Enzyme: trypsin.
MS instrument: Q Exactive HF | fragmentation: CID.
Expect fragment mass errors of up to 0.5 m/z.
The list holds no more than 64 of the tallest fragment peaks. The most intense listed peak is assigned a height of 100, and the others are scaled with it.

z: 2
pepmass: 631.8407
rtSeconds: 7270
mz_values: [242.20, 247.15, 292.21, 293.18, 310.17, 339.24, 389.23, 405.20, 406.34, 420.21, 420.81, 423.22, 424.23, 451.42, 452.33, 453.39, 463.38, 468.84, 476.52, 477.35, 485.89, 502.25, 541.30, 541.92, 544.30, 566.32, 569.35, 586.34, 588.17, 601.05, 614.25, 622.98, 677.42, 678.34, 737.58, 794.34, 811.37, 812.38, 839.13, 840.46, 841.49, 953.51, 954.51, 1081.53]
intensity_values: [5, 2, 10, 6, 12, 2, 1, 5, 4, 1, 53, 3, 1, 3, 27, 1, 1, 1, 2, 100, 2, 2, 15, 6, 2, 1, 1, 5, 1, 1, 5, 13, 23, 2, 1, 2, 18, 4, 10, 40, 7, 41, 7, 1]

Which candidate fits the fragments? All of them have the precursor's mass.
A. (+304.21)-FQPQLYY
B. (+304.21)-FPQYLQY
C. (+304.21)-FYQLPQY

B; (+304.21)-FPQYLQY. b and y ion matches: 5 for A, 9 for B and 5 for C.

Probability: 0.99
Annotated peaks:
  310.17 y2
  423.22 y3
  586.34 y4
  811.37 y6
  452.33 b1
  677.42 b3
  840.46 b4
  953.51 b5
  292.21 y2-H2O
  405.20 y3-H2O
  622.98 prec-H2O++
  453.39 b1 iso1
  678.34 b3 iso1
  812.38 y6 iso1
  841.49 b4 iso1
  954.51 b5 iso1